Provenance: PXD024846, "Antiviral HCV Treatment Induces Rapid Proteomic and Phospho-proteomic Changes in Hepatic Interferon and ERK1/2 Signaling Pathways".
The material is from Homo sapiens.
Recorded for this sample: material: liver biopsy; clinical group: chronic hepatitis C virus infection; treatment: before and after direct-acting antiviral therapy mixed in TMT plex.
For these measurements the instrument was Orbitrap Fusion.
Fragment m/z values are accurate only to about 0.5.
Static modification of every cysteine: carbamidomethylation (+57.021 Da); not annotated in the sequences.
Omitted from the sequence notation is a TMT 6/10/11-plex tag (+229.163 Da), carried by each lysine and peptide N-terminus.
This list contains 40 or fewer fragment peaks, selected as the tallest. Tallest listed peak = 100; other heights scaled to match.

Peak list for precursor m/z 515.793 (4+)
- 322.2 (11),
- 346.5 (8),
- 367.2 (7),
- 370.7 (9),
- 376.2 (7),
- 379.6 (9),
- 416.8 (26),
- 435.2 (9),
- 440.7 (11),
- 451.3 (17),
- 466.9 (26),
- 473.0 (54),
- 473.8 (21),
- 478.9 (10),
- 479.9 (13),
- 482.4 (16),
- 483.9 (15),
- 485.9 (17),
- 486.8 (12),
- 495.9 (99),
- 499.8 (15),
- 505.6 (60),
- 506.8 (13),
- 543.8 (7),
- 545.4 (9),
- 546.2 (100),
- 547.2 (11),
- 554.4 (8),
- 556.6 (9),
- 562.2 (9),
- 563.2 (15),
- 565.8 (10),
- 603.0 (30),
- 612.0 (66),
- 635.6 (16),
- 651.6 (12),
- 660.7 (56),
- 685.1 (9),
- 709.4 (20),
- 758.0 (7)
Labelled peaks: 367.2 = y2++; 543.8 = y5++; 709.4 = y8++; 758.0 = y9++; 505.6 = y9+++; 546.2 = b3; 565.8 = b9-H3PO4++; 612.0 = y7-H3PO4++ or y6++; 660.7 = y7++ or y8-H3PO4++; 547.2 = b3 13C
Potential peptides:
1. STQPPPHSS(ph)VKK - 0.70
2. STQPPPHS(ph)SVKK - 0.30
Protein match: Arf-GAP domain and FG repeat-containing protein 2 (AGFG2, O95081) | Residues: 209-220 | Neutral mass: 2059.143 Da